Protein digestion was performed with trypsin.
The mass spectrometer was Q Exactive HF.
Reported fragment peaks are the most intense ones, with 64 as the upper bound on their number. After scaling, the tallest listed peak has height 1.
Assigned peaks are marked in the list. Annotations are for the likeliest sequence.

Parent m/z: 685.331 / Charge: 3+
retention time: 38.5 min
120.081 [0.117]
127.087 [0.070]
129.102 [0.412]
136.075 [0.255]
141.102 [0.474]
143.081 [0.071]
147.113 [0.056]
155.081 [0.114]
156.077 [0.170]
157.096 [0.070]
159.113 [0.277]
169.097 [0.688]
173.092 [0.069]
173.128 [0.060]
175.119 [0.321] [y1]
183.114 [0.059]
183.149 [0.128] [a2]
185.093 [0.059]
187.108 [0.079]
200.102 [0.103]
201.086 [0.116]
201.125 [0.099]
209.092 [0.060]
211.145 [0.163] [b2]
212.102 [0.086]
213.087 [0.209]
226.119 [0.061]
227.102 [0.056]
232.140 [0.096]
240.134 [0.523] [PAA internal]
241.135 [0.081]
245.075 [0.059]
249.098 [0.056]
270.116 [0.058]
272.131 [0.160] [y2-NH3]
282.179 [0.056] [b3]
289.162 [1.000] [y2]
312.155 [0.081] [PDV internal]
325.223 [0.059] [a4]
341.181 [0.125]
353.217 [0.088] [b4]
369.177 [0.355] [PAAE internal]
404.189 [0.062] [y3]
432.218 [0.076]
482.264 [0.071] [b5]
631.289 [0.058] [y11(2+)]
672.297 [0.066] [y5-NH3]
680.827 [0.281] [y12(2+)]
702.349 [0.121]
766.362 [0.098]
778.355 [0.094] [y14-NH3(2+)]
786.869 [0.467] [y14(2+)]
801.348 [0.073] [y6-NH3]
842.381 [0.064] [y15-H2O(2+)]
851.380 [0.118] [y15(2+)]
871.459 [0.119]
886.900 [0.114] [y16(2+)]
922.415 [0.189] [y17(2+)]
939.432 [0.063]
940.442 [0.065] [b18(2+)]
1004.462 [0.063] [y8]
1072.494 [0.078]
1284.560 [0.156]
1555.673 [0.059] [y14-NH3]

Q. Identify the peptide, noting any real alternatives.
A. IPAAEPDVGAESVEERDNR [very high]